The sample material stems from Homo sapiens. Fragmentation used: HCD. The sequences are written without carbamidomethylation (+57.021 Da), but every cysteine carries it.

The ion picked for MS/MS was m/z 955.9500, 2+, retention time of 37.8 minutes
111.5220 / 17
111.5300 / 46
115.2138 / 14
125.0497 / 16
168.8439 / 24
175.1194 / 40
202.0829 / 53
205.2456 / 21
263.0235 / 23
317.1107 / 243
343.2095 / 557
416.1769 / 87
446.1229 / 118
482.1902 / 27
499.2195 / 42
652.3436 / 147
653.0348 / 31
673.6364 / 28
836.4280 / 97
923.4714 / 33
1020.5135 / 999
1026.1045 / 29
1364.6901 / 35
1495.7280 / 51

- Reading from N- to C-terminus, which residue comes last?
  R = arginine.

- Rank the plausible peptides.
  SNDVMGSSIPSPSPPDPAR
Reliability: secure
Runners-up: n/a

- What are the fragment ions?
  1020.51 -> y(10), 343.21 -> y(3), 317.11 -> b(3), 652.34 -> y(6), 836.43 -> y(8), 416.18 -> b(4), 202.08 -> b(2), 1495.73 -> y(15), 175.12 -> y(1), 1364.69 -> y(14)

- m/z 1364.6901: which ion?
  Ion: y(14). m/z: 1364.6901. Corresponds to the last 14 residues (GSSIPSPSPPDPAR), charge 1+.

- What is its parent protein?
  NUAK family SNF1-like kinase 1 (NUAK1, O60285), residues 493 to 511.